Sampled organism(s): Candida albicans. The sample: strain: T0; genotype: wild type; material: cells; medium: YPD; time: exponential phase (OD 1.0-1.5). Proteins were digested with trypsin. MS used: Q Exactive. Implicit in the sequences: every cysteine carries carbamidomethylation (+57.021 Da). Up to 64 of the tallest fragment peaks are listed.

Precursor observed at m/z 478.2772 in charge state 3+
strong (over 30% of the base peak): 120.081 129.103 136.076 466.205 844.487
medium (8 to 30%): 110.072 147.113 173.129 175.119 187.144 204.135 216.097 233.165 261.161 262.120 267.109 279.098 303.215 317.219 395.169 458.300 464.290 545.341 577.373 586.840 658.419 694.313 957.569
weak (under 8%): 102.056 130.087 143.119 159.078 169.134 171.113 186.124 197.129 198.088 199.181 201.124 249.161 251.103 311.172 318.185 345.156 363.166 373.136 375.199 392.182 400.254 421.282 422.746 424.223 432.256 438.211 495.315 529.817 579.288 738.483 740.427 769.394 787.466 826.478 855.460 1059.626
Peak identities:
- 844.487: y7
- 120.081: immonium F
- 233.165: a2
- 957.569: y8
- 658.419: y5
- 545.341: y4
- 303.215: y2
- 216.097: int. NT
- 261.161: b2
- 175.119: y1
- 586.840: y10^2
- 262.120: int. FN
- 787.466: y6
- 375.199: b3
- 432.256: y3
- 143.119: int. IG-28
- 422.746: y7^2
- 345.156: int. FNT-18
- 826.478: y7-18
- 198.088: int. NT-18
- 171.113: int. IG
- 529.817: y9^2
- 363.166: int. FNT
- 102.056: immonium E
Assignment: IFNTIGEILEKR - 0.99
Mods: none | Mass error: +0.8 ppm | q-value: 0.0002 | From protein: Cam1-1p (CAM1-1, A0A1D8PNN8) | Residues: 129-140 | Organism: Candida albicans | Measured neutral mass: 1431.810 Da
Apparently also in the isolation window: HEGAAIDYLFLGK (3+, m/z 478.59): y1 147.113, y2 204.135, b2 267.109, y3 317.219, b4 395.169, y4 464.290, b5 466.205, y5 577.373, b6 579.288, b7 694.313, y7 855.460